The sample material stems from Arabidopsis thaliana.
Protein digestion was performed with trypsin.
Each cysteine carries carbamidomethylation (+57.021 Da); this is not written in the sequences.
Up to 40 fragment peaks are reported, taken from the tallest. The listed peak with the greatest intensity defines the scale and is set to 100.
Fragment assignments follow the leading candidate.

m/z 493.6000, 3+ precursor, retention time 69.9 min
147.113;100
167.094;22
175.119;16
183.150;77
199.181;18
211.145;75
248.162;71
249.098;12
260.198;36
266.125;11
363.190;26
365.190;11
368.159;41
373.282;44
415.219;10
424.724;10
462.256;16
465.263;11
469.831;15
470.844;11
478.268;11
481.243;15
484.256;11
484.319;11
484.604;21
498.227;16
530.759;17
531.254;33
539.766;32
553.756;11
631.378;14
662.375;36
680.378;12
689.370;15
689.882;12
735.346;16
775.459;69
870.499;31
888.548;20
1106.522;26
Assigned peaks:
147.113 → y1
373.282 → y3
368.159 → b3
260.198 → y2
870.499 → y8
1106.522 → b10
735.346 → b7
689.370 → y12 2+
481.243 → b4
631.378 → y5
680.378 → y12-H2O 2+
484.319 → y4-H2O
553.756 → b10 2+
424.724 → b8 2+
Candidate sequences:
* TEHIQS(-18.01)GLEELIK: likely, 80%
* TEHIQSGLEE(-18.01)LIK: unlikely, 5%
* none of these: unlikely, 15%
Neutral mass: 1477.778 Da